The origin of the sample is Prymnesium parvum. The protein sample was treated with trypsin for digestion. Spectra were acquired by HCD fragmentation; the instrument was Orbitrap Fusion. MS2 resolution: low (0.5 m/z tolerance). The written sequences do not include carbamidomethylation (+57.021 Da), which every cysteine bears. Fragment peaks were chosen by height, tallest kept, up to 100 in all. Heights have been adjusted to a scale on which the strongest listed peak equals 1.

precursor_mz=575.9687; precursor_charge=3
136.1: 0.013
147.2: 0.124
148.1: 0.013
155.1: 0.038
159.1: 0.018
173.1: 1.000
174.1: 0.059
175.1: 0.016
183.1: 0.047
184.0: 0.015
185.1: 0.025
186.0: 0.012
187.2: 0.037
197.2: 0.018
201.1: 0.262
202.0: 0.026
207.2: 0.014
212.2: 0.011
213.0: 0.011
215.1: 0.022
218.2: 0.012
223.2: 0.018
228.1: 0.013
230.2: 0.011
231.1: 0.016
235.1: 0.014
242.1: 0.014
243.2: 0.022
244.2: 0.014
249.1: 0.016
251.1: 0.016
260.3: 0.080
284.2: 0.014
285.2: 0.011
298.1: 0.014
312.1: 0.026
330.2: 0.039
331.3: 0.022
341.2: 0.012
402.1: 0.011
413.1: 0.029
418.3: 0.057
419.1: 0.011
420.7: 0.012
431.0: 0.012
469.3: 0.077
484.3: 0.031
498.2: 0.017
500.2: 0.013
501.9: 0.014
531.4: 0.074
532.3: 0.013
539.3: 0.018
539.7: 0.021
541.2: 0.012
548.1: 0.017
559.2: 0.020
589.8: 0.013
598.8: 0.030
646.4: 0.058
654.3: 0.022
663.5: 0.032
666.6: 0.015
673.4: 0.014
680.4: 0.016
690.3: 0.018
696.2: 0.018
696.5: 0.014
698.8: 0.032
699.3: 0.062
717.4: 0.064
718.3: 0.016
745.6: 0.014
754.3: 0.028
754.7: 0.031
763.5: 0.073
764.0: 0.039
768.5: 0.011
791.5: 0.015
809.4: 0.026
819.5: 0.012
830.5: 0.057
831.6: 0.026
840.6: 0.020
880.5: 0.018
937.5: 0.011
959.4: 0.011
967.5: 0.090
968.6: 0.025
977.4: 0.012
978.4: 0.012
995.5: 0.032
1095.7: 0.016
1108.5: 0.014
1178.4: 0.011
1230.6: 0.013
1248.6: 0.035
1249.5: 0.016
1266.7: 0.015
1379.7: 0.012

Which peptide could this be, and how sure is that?
SLEAETQHLADLSALK
P(correct): 99%

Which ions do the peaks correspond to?
y1 147.2, a2 173.1, b2-H2O 183.1, b2 201.1, y2-NH3 243.2, y2 260.3, b3-H2O 312.1, b3 330.2, y4 418.3, y4 iso1 419.1, y9 2+ 484.3, y5 531.4, y5 iso1 532.3, y6 646.4, y12 2+ 663.5, y7 717.4, y7 iso1 718.3, y14 2+ 763.5, y8 830.5, y8 iso1 831.6, y9 967.5, y9 iso1 968.6

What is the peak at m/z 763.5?
The ion observed at m/z 763.5 is y14 2+. It represents the last 14 residues (EAETQHLADLSALK), charge 2+.

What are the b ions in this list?
b2 and b3.